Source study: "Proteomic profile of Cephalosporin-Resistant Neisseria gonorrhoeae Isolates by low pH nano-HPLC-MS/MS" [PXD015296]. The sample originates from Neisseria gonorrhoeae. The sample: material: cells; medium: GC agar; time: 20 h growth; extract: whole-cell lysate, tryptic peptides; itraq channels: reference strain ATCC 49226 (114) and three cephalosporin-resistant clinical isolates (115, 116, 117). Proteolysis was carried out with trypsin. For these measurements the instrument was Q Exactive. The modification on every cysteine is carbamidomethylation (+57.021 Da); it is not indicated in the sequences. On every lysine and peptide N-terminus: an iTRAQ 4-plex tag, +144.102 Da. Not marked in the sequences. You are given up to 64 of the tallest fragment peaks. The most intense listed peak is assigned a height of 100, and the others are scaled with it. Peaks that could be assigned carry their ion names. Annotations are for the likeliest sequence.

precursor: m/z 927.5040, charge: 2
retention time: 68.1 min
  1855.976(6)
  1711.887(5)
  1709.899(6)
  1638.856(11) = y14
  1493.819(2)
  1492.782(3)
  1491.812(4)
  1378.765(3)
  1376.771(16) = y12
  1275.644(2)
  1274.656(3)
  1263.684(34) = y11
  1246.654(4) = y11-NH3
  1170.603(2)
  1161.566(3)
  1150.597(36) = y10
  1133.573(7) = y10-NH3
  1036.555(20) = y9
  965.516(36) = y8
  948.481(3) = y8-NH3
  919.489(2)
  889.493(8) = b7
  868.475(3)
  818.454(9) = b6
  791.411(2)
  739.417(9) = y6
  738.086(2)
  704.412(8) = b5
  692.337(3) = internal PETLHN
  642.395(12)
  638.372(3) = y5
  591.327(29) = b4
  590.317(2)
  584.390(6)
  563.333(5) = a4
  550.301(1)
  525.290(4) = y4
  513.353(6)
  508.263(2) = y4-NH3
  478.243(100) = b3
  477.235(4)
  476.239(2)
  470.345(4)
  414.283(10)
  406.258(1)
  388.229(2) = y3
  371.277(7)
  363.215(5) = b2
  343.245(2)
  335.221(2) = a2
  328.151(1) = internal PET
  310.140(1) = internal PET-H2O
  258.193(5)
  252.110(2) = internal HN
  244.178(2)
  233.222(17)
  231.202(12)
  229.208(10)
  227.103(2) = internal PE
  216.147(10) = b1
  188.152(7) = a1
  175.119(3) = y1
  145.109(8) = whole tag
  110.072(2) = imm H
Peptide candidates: {"AFDIINAPETLHNVR": "near certain"}
Chemical formula: C80[13C]3H132N23[15N]O24 | Monoisotopic mass: 1852.9917 Da | Precursor mass error: +0.9 ppm | Bonds covered: 12 of 14 | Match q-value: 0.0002 | Protein match: Acetylornithine aminotransferase (argD, A0AAX2C2P0) | Protein positions: 286-300 | Organism: Neisseria gonorrhoeae | Observed mass: 1852.993 Da